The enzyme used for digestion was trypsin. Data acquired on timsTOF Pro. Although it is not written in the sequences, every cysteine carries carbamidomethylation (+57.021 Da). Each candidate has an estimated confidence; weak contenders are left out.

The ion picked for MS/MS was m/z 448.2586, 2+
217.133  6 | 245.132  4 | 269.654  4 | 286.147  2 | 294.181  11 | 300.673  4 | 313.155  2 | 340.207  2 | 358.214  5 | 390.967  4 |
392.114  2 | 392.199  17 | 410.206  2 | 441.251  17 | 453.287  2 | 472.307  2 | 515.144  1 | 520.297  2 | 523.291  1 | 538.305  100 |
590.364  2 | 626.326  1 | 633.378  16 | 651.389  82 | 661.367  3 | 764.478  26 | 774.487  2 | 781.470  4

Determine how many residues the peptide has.
Length: 7 residues.

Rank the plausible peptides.
MILPFFK - 99%

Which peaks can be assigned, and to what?
217.133 a2, 245.132 b2, 269.654 y4 2+, 294.181 y2, 340.207 b3-H2O, 358.214 b3, 392.199 internal PFF, 441.251 y3, 538.305 y4, 651.389 y5, 764.478 y6